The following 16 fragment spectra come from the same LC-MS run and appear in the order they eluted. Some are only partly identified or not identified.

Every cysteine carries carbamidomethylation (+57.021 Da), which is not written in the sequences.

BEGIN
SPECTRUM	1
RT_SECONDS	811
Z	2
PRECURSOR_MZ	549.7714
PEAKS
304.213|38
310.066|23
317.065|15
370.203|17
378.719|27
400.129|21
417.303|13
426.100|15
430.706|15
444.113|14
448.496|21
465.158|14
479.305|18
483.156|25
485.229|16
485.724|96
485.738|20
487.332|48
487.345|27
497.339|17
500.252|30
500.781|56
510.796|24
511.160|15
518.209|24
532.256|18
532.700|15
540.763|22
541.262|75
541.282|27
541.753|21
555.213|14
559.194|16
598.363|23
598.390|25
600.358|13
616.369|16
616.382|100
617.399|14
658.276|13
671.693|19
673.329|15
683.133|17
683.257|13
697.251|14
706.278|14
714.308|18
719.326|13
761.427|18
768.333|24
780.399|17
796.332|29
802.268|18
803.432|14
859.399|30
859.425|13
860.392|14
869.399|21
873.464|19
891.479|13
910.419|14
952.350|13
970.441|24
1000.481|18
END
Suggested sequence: (-17.03)-QKY(+79.97)EALRK (confidence 98%)
Formula: C46H76N13O16P; Calculated mass: 1097.5271 Da; Protein: Spliceosome-associated protein CWC27 homolog (CWC27, Q6UX04); Protein positions: 365-372
Explained peaks: 616.382 y5, 541.262 precursor-NH3++, 500.781 precursor-H3PO4++, 487.332 y4, 859.399 y6, 796.332 b6, 483.156 b3, 768.333 a6, 598.363 y5-H2O, 540.763 precursor-H2O++, 485.738 y7-NH3++, 444.113 int Y(+79.97)EA, 465.158 b3-H2O, 683.257 b5

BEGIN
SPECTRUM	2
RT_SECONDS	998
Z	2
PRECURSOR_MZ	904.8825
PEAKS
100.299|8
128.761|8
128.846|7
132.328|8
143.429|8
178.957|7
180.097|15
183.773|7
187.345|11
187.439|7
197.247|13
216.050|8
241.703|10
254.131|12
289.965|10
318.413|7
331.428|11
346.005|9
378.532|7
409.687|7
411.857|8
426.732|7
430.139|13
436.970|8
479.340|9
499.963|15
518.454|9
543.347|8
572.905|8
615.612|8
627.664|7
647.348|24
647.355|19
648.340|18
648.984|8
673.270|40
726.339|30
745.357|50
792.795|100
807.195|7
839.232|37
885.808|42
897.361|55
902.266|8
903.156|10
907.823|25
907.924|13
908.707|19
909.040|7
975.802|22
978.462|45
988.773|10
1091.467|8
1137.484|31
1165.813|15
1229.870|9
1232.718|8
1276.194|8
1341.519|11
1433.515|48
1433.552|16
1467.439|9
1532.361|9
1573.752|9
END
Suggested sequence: ILDY(+79.97)SCSQDRDTQK (confidence 55%); alternatively ILDYS(+79.97)CSQDRDTQK (confidence 5%)
Explained peaks for the first candidate: 745.357 y6-NH3, 1137.484 y9, 647.348 y5, 1433.552 b11

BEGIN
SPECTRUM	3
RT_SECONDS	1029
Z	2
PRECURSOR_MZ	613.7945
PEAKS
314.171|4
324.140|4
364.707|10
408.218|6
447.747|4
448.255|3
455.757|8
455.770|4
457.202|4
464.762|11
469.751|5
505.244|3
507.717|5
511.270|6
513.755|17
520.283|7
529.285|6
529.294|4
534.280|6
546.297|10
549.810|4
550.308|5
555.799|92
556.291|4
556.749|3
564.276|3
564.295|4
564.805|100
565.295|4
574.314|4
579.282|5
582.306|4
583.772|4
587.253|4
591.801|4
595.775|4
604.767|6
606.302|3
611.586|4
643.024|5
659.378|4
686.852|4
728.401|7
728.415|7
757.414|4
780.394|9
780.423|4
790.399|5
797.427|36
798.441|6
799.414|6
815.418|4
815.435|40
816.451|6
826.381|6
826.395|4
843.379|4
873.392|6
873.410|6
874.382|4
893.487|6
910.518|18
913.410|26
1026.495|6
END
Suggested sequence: AEISS(+79.97)IRENK (confidence 99%)
Formula: C47H84N15O21P; Calculated mass: 1225.5704 Da; Protein: Ankycorbin (RAI14, Q9P0K7); Protein positions: 314-323
Explained peaks: 564.805 precursor-H3PO4++, 815.435 y7-H3PO4, 913.410 y7, 513.755 y8++, 464.762 y8-H3PO4++, 364.707 y6-H3PO4++, 546.297 y4, 728.401 y6-H3PO4, 826.381 y6, 1026.495 y8, 408.218 y7-H3PO4++, 529.285 y9-H3PO4++, 314.171 b3, 659.378 y5, 457.202 y7++, 505.244 y8-NH3++

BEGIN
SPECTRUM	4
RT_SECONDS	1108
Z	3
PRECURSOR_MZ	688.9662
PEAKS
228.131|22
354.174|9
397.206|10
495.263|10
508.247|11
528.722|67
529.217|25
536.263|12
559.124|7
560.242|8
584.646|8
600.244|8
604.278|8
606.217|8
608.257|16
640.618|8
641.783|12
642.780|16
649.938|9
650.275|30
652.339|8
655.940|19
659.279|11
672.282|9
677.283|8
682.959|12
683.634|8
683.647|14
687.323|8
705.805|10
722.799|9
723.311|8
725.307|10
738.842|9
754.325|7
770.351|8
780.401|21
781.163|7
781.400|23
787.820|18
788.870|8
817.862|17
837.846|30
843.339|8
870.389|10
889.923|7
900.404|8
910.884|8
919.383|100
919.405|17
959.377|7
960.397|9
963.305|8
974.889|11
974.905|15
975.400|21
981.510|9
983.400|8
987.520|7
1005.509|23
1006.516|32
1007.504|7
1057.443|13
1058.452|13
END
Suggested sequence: VQYTETEPYHNY(+79.97)RER (confidence 45%); alternatively VQYTETEPY(+79.97)HNYRER (confidence 40%)
Protein: Zinc finger CCCH domain-containing protein 18 (ZC3H18, Q86VM9); Protein positions: 390-404
Explained peaks for the first candidate: 919.383 y13++, 837.846 y12++, 228.131 b2, 655.940 y14+++, 682.959 precursor-H2O+++, 974.889 y14-NH3++, 672.282 y9++, 722.799 y10++, 983.400 y14++, 910.884 y13-NH3++

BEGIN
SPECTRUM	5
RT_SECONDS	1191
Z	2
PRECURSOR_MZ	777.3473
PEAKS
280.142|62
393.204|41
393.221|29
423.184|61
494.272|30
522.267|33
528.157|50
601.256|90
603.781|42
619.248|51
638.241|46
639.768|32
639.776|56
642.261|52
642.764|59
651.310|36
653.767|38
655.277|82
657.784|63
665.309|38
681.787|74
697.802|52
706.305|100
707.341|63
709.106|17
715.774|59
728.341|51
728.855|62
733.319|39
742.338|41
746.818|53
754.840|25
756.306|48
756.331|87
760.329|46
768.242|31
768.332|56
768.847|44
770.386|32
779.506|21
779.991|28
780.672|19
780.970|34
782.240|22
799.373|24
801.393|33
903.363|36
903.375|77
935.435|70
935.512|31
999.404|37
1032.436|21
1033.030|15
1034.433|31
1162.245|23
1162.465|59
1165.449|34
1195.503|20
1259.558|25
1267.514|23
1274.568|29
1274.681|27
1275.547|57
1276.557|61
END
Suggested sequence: AAHLEEFHY(+79.97)QTK (confidence 99%)
Formula: C67H97N18O23P; Calculated mass: 1552.6712 Da; Protein: Erythroid differentiation-related factor 1 (EDRF1, Q3B7T1); Protein positions: 763-774
Explained peaks: 706.305 y10++, 903.375 y6, 935.435 b8, 280.142 b3, 768.332 precursor-H2O++, 619.248 y4, 756.306 y5, 653.767 b10++, 651.310 b6, 522.267 b5, 494.272 a5, 393.221 b4

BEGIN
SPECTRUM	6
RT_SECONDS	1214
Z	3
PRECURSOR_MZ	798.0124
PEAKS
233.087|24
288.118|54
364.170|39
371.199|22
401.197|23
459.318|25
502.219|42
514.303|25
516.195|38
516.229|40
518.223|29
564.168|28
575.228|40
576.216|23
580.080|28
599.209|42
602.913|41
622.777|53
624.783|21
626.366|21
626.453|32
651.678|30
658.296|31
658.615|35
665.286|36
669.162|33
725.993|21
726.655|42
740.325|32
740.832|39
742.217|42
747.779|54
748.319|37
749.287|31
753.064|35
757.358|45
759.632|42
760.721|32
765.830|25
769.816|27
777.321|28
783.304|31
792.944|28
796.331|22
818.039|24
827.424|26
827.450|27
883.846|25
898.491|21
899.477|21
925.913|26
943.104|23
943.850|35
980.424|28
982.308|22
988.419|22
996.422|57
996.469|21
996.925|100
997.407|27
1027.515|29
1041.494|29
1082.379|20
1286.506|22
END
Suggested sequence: SEALPEHTPY(+79.97)CEASNPRPEK (confidence 70%); alternatively SEALPEHT(+79.97)PYCEASNPRPEK (confidence 20%)
Protein: Centrosomal protein of 170 kDa protein B (CEP170B, Q9Y4F5); Protein positions: 131-150
Explained peaks for the first candidate: 996.925 y16++ M+1, 996.422 y16++, 288.118 b3, 747.779 b12++, 783.304 b13++, 1027.515 y9, 827.450 y7, 883.846 b15++, 401.197 b4, 898.491 y8, 626.366 y5, 725.993 y18+++

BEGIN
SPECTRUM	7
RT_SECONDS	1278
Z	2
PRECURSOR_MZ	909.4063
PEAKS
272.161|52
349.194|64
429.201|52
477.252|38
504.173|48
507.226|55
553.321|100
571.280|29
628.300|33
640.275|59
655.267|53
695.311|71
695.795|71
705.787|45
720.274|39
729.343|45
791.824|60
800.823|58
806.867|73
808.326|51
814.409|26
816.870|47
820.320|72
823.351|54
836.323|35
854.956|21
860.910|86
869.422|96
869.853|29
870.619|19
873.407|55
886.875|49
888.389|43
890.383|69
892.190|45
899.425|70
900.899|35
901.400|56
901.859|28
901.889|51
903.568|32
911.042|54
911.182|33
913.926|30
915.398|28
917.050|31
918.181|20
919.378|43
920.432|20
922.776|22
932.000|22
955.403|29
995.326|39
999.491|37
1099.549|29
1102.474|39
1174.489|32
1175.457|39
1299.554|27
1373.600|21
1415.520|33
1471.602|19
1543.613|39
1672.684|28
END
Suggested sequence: ADLEAQRDVTY(+79.97)EEAK (confidence 99%)
Formula: C73H117N20O32P; Calculated mass: 1816.7880 Da; Protein: Ras-related protein Rab-14 (RAB14, P61106); Protein positions: 126-140
Explained peaks: 820.320 y6, 695.311 y11++, 899.425 b8, 791.824 b13-H2O++, 800.823 b13++, 901.400 precursor-NH3++ M+1, 272.161 a3, 429.201 b4, 919.378 y7, 900.899 precursor-NH3++, 628.300 b6, 1099.549 b10, 1471.602 b12

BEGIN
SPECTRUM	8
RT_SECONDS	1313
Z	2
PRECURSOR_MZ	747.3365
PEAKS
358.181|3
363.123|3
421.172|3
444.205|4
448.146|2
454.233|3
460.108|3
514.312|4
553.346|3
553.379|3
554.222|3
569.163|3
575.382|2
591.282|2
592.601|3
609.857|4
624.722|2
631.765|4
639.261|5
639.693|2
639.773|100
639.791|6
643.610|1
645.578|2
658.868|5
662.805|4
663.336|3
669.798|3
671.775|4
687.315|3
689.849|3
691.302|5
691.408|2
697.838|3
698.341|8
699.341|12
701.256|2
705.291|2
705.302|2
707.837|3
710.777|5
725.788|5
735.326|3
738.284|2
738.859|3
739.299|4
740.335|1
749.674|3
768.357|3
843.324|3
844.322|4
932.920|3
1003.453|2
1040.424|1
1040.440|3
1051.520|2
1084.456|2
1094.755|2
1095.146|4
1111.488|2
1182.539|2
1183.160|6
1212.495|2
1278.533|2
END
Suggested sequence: SKPPYTDY(+79.97)VSTR (confidence 50%); alternatively SKPPYTDYVS(+79.97)TR (confidence 20%); alternatively SKPPYTDYVST(+79.97)R (confidence 5%)
Explained peaks for the first candidate: 639.773 y10++, 698.341 precursor-H3PO4++, 705.302 y5, 1084.456 y8, 1278.533 y10

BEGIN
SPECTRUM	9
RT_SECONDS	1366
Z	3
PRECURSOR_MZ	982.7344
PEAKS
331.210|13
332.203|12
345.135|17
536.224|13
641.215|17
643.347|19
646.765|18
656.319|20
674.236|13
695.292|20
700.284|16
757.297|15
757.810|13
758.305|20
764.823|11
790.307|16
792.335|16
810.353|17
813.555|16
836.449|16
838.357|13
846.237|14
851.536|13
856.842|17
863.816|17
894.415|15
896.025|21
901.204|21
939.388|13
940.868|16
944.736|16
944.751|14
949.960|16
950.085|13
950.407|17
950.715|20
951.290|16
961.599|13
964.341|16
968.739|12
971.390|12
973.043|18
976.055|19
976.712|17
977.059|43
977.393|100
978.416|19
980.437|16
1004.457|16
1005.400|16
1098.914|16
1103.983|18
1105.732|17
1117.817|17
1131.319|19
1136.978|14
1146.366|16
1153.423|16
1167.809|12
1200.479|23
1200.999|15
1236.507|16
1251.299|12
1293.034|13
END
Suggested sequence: ENTMAENEAGKEEQEGMEES(+79.97)PQSVGR (confidence 90%)
Formula: C112H181N34O53PS2; Calculated mass: 2945.1692 Da; Protein: RNA-binding protein 20 (RBM20, Q5T481); Protein positions: 843-868
Explained peaks: 977.393 precursor-NH3+++ M+1, 977.059 precursor-NH3+++, 1200.479 y21++, 643.347 y6, 345.135 b3, 810.353 y7, 950.407 y16++, 976.712 precursor-H2O+++, 1005.400 y18-H2O++, 790.307 b7, 792.335 y7-H2O, 757.297 y13++, 950.085 precursor-H3PO4+++, 1293.034 y23-NH3++, 331.210 y3, 939.388 y8

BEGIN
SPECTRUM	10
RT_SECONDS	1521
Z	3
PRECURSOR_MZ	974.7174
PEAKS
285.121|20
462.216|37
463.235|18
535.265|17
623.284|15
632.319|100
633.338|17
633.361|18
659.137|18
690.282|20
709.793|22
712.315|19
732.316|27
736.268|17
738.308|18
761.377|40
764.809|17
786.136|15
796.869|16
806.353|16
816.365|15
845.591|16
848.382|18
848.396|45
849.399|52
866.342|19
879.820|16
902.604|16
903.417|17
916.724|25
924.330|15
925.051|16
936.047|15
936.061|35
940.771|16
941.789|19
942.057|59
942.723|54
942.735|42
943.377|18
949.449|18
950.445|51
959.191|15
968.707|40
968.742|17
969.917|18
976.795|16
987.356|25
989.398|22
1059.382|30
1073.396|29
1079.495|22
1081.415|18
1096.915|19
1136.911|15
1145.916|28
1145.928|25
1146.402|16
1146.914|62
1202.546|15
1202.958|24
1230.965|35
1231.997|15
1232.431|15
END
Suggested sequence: SSSSLGSGSSRDS(+79.97)ISSDS(+79.97)ETSEPLSCR (confidence 10%); alternatively SSSSLGS(+79.97)GSSRDSISSDS(+79.97)ETSEPLSCR (confidence 10%); alternatively SSSSLGSGSSRDSIS(+79.97)SDS(+79.97)ETSEPLSCR (confidence 5%); alternatively SSSSLGSGSSRDS(+79.97)ISS(+79.97)DSETSEPLSCR (confidence 5%)
Explained peaks for the first candidate: 632.319 y5, 942.057 precursor-H3PO4+++, 848.396 y7, 968.707 precursor-H2O+++, 462.216 b5, 1230.965 y22++, 1145.916 b22++, 732.316 b9-H2O, 987.356 b19++, 1096.915 b22-H3PO4++, 949.449 y8, 738.308 b15++, 1081.415 b21++, 535.265 y4, 1136.911 b22-H2O++

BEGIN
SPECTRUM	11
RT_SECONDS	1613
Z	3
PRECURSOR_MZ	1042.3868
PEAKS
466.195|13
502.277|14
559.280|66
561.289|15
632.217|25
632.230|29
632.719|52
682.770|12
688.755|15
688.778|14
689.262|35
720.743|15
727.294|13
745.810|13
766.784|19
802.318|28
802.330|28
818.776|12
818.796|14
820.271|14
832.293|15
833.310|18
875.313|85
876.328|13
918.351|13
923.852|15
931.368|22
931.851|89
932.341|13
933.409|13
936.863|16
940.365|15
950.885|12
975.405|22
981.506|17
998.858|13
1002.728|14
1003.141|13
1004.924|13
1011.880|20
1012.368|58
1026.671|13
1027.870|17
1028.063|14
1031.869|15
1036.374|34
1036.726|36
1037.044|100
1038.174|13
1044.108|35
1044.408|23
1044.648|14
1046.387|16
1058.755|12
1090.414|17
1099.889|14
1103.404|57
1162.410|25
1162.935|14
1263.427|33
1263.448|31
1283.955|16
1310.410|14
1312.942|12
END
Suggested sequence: DKDDDGGEDDDANCNLICGDEY(+79.97)GPETR (confidence 90%)
Formula: C118H178N35O59PS2; Calculated mass: 3124.1183 Da; Protein: ATP-dependent RNA helicase A (DHX9, Q08211); Protein positions: 595-621
Explained peaks: 931.851 b17++, 875.313 b16++, 559.280 y5, 1103.404 y9, 1036.374 precursor-H2O+++, 1263.427 y10, 802.318 y6, 802.330 y13++, 632.217 y10++, 1162.410 b21++, 931.368 y7, 1011.880 b18++, 1046.387 y8, 1031.869 b19-NH3++, 688.755 y11++, 832.293 b8, 818.776 b15++

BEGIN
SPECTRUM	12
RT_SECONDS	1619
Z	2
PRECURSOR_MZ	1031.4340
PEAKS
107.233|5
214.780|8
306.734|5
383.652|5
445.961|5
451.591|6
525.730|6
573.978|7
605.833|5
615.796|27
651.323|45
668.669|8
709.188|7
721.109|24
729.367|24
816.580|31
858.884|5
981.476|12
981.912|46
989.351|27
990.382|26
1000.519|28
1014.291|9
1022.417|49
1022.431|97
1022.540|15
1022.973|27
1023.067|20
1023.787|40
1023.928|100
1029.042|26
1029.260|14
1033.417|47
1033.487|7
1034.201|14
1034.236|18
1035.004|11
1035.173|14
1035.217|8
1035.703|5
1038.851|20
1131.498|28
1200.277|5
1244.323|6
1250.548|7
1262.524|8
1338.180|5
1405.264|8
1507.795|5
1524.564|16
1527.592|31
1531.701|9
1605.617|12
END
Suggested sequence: EPPTIRPNS(+79.97)PY(+79.97)DLCSR (confidence 50%); alternatively EPPT(+79.97)IRPNSPY(+79.97)DLCSR (confidence 10%)
Explained peaks for the first candidate: 1022.417 precursor-H2O++, 1527.592 b12, 990.382 y7, 1524.564 y11

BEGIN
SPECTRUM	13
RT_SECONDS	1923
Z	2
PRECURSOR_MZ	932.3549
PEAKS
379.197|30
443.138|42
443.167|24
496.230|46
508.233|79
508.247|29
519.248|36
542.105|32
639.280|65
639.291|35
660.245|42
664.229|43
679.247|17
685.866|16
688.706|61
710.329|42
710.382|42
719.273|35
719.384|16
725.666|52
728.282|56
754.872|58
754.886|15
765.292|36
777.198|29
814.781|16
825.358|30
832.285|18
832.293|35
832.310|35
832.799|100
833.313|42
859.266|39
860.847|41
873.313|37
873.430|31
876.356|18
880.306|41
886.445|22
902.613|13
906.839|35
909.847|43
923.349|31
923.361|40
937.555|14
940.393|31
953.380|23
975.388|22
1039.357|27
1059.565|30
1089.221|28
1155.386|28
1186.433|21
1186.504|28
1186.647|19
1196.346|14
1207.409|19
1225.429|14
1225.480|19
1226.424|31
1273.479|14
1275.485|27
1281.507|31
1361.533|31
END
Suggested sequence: TVFY(+79.97)SSCNDAMEMTK (confidence 98%)
Formula: C74H115N18O30PS3; Calculated mass: 1862.6926 Da; Protein: Outer kinetochore KNL1 complex subunit KNL1 (KNL1, Q8NG31); Protein positions: 453-467
Explained peaks: 639.280 y5, 660.245 b5-H2O, 710.329 y6, 873.313 y14-NH3++, 765.292 b6, 832.293 y13++, 923.349 precursor-H2O++, 379.197 y3, 825.358 y7, 508.247 y4, 1039.357 b8, 1186.433 y10, 1207.409 b10-H2O, 1225.429 b10, 1273.479 y11

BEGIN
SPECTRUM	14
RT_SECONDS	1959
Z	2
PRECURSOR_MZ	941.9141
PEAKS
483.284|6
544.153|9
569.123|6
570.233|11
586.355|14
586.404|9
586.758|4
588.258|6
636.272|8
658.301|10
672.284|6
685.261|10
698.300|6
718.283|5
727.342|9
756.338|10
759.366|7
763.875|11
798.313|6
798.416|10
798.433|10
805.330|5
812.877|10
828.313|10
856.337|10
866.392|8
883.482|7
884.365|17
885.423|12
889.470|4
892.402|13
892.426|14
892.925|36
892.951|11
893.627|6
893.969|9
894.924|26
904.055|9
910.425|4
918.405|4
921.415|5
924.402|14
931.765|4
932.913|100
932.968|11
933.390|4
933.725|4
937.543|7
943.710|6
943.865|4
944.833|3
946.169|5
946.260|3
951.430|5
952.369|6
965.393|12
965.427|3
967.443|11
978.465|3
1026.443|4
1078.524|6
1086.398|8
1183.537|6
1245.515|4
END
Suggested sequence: EELSSGDSLS(+79.97)PDPWKR (confidence 90%)
Formula: C77H120N21O32P; Calculated mass: 1881.8146 Da; Protein: Afadin (AFDN, P55196); Protein positions: 1503-1518
Explained peaks: 932.913 precursor-H2O++, 892.925 precursor-H3PO4++, 586.355 y4, 763.875 y14-H3PO4++, 798.433 y6, 812.877 y14++, 756.338 y13++, 1078.524 y8, 805.330 b8, 718.283 b7, 933.390 precursor-NH3++, 918.405 b9, 965.427 y7

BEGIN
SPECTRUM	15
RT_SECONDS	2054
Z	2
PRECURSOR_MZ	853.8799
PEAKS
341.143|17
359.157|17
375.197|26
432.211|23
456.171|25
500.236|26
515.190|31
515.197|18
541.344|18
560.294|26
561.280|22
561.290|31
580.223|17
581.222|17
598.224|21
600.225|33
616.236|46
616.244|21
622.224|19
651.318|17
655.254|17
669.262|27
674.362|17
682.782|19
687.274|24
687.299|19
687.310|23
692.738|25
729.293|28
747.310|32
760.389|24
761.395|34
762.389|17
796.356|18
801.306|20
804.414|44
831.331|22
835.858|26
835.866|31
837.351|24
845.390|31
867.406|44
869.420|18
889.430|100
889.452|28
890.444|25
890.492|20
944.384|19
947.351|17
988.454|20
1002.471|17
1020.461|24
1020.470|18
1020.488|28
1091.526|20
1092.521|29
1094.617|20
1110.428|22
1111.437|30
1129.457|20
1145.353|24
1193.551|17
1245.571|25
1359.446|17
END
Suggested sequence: ALY(+79.97)STAMESIQGEAR (confidence 85%)
Formula: C68H112N19O28PS; Calculated mass: 1705.7383 Da
Explained peaks: 889.430 y8, 616.236 b5, 515.190 b4, 669.262 b6-H2O, 375.197 y3, 760.389 y7, 687.274 b6, 598.224 b5-H2O, 1091.526 y10, 1129.457 b10-H2O, 1020.470 y9, 947.351 b8, 1002.471 y9-H2O

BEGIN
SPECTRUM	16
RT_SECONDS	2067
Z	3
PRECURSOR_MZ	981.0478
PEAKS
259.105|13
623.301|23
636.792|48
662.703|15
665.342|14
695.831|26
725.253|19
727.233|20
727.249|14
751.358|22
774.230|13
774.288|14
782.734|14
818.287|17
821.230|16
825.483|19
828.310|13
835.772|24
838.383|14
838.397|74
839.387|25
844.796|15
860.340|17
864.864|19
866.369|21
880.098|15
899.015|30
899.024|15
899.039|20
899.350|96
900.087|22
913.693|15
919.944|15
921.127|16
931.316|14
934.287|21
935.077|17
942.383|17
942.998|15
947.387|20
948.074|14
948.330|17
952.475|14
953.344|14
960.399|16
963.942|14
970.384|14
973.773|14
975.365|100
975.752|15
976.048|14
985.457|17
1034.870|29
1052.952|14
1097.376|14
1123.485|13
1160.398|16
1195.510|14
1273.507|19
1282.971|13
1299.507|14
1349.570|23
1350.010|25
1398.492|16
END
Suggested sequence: GNSS(+79.97)DHEGCWNEESWTFSQSGTSGSK (confidence 45%); alternatively GNSSDHEGCWNEES(+79.97)WTFSQSGTSGSK (confidence 25%); alternatively GNS(+79.97)SDHEGCWNEESWTFSQSGTSGSK (confidence 15%)
Protein: HMG box transcription factor BBX (BBX, Q8WY36); Protein positions: 646-671
Explained peaks for the first candidate: 975.365 precursor-NH3+++, 838.397 y9, 636.792 y12++, 623.301 y7, 751.358 y8, 866.369 y16++, 727.233 b12++, 985.457 y10, 662.703 b11++, 782.734 b13-H2O++, 259.105 b3

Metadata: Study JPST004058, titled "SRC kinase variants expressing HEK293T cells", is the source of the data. Species sampled: Homo sapiens. The sample was digested using trypsin.